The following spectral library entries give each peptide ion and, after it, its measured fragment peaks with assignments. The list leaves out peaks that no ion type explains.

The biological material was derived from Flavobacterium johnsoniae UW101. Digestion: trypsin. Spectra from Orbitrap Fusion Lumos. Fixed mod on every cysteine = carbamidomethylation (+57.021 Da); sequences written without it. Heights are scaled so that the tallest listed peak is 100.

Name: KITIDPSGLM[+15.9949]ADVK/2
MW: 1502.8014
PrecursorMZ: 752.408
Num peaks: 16
129.102 93 y_1-H2O+
130.086 20 y_1-NH3+
147.113 29 y_1+
228.170 10 y_2-H2O+
246.181 16 y_2+
571.346 34 b_5+
836.415 16 y_8+
869.473 78 y_9-CH4SO+
933.472 100 y_9+
984.500 20 y_10-CH4SO+
1048.495 27 y_10+
1161.574 14 y_11+
1198.630 27 y_12-CH4SO+
1258.633 15 b_12+
1262.631 46 y_12+
1375.718 14 y_13+
Assignment confidence: 99%

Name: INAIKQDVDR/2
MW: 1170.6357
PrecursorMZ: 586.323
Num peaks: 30
112.086 2 imm(R-NH3)
158.092 5 y_1-NH3+
175.118 29 y_1+
186.087 9 int(NA)
200.139 5 a_2+
211.107 6 b_2-NH3+
228.133 51 b_2+
242.186 4 int(IK)
290.145 5 y_2+
299.171 74 b_3+
372.186 4 y_3-NH3+
380.700 15 y_6++
384.260 3 a_4+
389.214 23 y_3+
412.255 3 b_4+
437.242 8 y_7++
472.761 11 y_8++
504.240 18 y_4+
521.269 14 y_9-NH3++
529.782 33 y_9++
577.813 8 prec-NH3++
615.270 5 y_5-NH3+
632.299 52 y_5+
743.370 4 y_6-NH3+
760.392 100 y_6+
783.432 4 b_7+
873.476 36 y_7+
944.513 41 y_8+
997.538 4 b_9+
1058.556 15 y_9+
Assignment confidence: 99%